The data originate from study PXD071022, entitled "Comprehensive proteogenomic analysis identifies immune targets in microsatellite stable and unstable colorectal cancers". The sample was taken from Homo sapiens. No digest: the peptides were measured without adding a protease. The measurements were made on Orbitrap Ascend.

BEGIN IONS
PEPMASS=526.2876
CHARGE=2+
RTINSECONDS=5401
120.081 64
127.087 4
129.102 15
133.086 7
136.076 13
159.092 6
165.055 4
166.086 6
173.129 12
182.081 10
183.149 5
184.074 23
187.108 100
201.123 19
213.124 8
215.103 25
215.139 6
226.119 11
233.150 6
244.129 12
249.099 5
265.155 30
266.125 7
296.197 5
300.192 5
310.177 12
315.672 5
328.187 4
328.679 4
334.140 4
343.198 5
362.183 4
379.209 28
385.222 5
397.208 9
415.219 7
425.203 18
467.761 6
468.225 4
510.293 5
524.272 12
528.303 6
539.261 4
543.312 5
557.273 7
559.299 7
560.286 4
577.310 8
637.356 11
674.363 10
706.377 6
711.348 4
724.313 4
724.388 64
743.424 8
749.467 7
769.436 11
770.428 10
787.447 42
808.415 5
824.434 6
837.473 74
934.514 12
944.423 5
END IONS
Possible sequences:
- DVISLVDKY - almost certain
Calculated mass: 1050.5597 Da
Mass error: +0.9 ppm
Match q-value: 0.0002
Protein: Ketohexokinase (KHK, P50053)
Position in protein: 15-23
Precursor neutral mass: 1050.561 Da
Residues the ladder does not order: D1-V2
Matched peaks: 182.08 = y1, 310.18 = y2, 425.20 = y3, 524.27 = y4, 637.36 = y5, 724.39 = y6, 837.47 = y7, 215.10 = b2, 328.19 = b3, 415.22 = b4, 528.30 = b5, 706.38 = y6-H2O, 397.21 = b4-H2O, 510.29 = b5-H2O, 187.11 = a2, 300.19 = a3, 173.13 = internal IS-CO, 201.12 = internal IS, 244.13 = internal DK, 343.20 = internal VDK, 136.08 = Imm-Y